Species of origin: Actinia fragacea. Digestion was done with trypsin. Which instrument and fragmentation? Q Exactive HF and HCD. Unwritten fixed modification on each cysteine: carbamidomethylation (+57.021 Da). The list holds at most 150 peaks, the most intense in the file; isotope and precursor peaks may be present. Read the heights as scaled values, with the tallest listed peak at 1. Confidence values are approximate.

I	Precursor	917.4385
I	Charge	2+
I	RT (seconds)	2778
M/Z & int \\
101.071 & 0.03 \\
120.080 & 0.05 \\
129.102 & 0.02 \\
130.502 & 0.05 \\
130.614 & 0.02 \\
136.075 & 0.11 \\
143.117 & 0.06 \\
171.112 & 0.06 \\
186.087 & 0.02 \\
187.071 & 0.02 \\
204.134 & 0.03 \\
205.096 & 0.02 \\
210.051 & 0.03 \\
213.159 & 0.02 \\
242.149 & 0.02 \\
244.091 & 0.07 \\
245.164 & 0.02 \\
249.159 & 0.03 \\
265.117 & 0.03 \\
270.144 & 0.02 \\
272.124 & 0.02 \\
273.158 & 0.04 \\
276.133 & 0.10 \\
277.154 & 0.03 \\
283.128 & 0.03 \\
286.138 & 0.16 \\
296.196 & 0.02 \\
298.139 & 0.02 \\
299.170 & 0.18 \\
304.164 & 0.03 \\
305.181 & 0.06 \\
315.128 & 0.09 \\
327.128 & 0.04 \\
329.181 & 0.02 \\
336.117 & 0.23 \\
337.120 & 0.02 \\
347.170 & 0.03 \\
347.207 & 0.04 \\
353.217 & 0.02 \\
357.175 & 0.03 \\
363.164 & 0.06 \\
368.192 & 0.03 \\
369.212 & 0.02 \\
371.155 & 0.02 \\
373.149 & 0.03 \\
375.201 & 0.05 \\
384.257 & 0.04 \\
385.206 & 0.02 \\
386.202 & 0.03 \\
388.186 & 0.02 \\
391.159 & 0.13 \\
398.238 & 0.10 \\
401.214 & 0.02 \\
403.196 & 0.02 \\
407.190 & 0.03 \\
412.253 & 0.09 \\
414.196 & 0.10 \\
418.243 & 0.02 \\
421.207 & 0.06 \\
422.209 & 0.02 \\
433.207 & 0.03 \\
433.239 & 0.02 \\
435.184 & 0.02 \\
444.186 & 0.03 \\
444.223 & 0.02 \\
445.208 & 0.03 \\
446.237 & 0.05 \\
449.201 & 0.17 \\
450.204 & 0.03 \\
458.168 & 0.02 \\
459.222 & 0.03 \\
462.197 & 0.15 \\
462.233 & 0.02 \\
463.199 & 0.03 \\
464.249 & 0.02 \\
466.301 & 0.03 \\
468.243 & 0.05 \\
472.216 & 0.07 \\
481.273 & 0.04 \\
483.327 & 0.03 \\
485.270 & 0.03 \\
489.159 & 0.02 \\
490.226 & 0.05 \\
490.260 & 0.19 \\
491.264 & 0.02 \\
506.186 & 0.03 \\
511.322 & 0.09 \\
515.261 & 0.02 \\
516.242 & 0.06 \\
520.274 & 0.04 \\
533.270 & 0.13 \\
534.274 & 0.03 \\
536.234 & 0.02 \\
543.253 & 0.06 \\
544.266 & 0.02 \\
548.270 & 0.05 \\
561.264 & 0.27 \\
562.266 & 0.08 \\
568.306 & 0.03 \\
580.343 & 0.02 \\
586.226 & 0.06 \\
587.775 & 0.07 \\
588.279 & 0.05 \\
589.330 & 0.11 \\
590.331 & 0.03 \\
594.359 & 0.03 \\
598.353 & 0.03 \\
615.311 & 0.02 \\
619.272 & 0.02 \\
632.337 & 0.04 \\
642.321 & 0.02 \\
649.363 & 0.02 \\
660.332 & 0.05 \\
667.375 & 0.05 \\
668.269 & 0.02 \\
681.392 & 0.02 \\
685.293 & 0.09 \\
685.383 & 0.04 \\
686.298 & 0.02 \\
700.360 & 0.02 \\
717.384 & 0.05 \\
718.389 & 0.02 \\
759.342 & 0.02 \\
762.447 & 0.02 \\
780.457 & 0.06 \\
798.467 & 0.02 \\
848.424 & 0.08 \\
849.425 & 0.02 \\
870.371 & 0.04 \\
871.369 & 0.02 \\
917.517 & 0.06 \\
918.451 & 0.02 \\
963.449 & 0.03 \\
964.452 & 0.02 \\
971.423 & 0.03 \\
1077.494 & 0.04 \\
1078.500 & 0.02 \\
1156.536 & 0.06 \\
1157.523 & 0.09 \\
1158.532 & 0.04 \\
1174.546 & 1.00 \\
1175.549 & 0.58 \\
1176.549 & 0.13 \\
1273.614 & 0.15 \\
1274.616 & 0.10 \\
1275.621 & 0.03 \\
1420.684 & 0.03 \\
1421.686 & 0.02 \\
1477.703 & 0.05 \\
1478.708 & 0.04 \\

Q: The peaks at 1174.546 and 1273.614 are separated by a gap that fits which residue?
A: The observed gap, 99.068, agrees with the residue mass of valine (V), 99.068.

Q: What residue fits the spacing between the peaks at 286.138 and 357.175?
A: Here the gap is 71.037, a match for alanine (A) with its residue mass of 71.037.

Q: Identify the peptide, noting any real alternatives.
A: {"AVDAGFVPNDMQVGQTGK": "very strong"}

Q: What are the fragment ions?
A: imm. Q 101.071, imm. F 120.080, y1-18 129.102, a2 143.117, b2 171.112, int GQ 186.087, int DA 187.071, y2 204.134, int GF 205.096, int DAG 244.091, int AGF 276.133, b3 286.138, int GFV 304.164, y3 305.181, int PND 327.128, a4 329.181, b4 357.175, int AGFV 375.201, a5 386.202, int DAGF 391.159, int GFVP 401.214, b5 414.196, y4 433.239, int PNDM 458.168, y5 490.260, y5+i 491.264, a6 533.270, a6+i 534.274, b6-18 543.253, b6 561.264, b6+i 562.266, int PNDMQ 586.226, y11(2+) 587.775, y11(2+)+i 588.279, y6 589.330, y6+i 590.331, a7 632.337, b7-18 642.321, b7 660.332, int PNDMQV 685.293, int PNDMQV+i 686.298, y7-17 700.360, y7 717.384, y7+i 718.389, y8 848.424, y8+i 849.425, y9 963.449, y9+i 964.452, y10 1077.494, y10+i 1078.500, y11-18 1156.536, y11-17 1157.523, y11-17+i 1158.532, y11 1174.546, y11+i 1175.549, y11+2i 1176.549, y12 1273.614, y12+i 1274.616, y12+2i 1275.621, y13 1420.684, y13+i 1421.686, y14 1477.703, y14+i 1478.708